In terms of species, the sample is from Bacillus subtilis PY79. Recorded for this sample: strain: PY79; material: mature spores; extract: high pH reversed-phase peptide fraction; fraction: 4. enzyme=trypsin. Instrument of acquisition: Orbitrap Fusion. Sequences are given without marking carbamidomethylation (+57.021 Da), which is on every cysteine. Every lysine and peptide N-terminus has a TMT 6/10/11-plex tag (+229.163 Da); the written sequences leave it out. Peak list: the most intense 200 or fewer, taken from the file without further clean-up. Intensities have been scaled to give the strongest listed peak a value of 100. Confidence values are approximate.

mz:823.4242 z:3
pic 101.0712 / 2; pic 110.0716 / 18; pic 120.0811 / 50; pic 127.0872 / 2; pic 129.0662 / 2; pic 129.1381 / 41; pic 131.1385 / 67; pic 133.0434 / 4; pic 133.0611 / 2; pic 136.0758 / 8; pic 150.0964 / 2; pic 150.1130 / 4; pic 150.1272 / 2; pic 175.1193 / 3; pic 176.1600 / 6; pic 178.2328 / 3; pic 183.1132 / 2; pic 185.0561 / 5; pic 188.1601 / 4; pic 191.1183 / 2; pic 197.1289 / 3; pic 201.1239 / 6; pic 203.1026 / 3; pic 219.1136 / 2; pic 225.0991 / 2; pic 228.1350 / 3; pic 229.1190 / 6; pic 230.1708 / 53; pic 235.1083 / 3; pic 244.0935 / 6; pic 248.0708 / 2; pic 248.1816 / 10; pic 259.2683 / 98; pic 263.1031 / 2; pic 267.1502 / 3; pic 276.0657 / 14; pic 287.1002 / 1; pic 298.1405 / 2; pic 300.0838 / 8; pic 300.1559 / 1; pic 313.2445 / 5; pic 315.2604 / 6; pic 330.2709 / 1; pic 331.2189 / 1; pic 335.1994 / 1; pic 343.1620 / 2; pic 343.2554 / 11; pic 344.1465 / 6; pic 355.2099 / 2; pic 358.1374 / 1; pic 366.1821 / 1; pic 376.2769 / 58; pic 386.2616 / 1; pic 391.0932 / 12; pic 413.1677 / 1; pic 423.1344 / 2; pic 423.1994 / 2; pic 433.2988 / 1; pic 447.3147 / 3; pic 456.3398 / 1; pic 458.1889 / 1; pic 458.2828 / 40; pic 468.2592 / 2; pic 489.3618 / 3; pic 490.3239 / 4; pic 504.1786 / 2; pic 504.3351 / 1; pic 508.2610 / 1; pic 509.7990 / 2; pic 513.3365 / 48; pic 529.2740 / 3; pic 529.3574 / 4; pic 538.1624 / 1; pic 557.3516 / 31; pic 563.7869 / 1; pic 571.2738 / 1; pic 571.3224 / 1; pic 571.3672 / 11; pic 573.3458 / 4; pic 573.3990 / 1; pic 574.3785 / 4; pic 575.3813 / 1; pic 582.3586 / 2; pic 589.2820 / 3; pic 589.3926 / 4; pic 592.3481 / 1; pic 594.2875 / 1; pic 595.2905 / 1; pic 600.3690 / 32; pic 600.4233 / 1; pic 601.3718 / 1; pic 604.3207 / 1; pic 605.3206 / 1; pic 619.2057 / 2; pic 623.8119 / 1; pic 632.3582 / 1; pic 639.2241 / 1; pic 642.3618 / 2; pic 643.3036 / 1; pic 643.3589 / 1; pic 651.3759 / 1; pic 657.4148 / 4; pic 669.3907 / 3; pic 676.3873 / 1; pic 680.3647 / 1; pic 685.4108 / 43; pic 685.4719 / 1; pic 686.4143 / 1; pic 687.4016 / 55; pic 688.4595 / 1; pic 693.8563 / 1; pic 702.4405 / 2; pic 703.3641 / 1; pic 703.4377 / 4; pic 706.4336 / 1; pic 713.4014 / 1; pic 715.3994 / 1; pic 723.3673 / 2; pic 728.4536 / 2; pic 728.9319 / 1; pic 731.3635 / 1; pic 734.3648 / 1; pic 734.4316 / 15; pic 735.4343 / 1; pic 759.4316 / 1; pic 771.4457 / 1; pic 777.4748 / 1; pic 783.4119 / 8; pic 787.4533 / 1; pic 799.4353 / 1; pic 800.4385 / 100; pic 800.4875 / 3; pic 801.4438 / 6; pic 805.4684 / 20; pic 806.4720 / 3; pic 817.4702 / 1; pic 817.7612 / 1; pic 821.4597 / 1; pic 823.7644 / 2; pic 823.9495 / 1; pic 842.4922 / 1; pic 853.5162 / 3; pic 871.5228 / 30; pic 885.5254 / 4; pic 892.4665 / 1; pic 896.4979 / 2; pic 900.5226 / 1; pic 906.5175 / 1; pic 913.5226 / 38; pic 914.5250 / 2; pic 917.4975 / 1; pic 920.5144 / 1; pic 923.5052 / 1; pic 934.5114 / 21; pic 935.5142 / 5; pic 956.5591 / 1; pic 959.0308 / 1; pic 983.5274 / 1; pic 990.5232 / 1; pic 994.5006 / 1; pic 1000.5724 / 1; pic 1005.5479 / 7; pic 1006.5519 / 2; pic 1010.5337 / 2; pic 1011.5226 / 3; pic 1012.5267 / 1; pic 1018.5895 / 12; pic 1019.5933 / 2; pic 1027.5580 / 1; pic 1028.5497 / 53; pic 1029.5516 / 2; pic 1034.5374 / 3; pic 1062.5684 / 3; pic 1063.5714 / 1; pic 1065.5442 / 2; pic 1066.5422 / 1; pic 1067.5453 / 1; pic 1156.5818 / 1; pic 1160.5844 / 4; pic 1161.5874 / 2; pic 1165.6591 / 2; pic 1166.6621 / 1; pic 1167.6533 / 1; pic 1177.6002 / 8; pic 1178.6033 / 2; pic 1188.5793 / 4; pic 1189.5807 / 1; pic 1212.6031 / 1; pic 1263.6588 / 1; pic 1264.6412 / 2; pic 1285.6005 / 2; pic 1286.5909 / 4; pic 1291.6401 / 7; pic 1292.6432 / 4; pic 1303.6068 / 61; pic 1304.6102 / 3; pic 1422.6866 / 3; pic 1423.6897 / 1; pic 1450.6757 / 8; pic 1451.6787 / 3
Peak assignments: 376.2769 y1 +K, 513.3365 y2 +H, 600.3690 y3 +S, 687.4016 y4 +S, 800.4875 y5 +L, 871.5228 y6 +A, 1018.5895 y7 +F, 509.7990 y7^2, 1165.6591 y8 +F, 343.2554 b1 +I, 458.2828 b2 +D, 557.3516 b3 +V, 685.4108 b4 +Q, 800.4385 b5 +D, 913.5226 b6 +L, 1028.5497 b7 +D, 1188.5793 b8 +C, 1303.6068 b9 +D, 1450.6757 b10 +F, 582.3586 y3-H2O, 669.3907 y4-H2O, 335.1994 y4-H2O^2, 853.5162 y6-H2O, 1000.5724 y7-H2O, 1263.6588 y9-NH3, 783.4119 b5-NH3, 896.4979 b6-NH3, 1010.5337 b7-H2O, 1011.5226 b7-NH3, 1285.6005 b9-H2O, 1286.5909 b9-NH3, 315.2604 a1, 529.3574 a3, 657.4148 a4, 885.5254 a6, 1160.5844 a8, 1422.6866 a10, 183.1132 int LS-H2O, 191.1183 int FA-CO, 201.1239 int LS, 219.1136 int FA, 225.0991 int SH, 228.1350 int VQ, 229.1190 int DL, 235.1083 int DF-CO, 244.0935 int QD, 248.0708 int DC-CO, 263.1031 int DF, 276.0657 int DC, 343.1620 int DVQ, 344.1465 int DLD, 366.1821 int FFA, 391.0932 int DCD, 423.1344 int CDF, 458.1889 int DVQD, 504.1786 int DLDC, 538.1624 int DCDF, 101.0712 Q immonium, 110.0716 H immonium, 120.0811 F immonium, 133.0434 C(cam) immonium, 230.1708 intact tag, 129.1381 reporter ion, 131.1385 reporter ion, 601.3718 y3 isotope, 686.4143 b4 isotope, 801.4438 b5 isotope, 914.5250 b6 isotope, 1012.5267 b7-NH3 isotope, 1019.5933 y7 isotope, 1029.5516 b7 isotope, 1161.5874 a8 isotope, 1166.6621 y8 isotope, 1189.5807 b8 isotope, 1304.6102 b9 isotope, 1423.6897 a10 isotope, 1451.6787 b10 isotope
Peptide call: IDVQDLDCDFFALSSHK
How sure: 99%
Other contenders: none in contention
Modified residues: only the fixed ones
Formula: C104[13C]8H172N24[15N]2O34S
Calculated mass: 2467.2459 Da
Mass error: +2.0 ppm
Explained intensity: 72%
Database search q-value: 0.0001
Source protein: Cysteine desulfurase SufS (sufS, O32164)
Position in protein: 208-224
Organism: Bacillus subtilis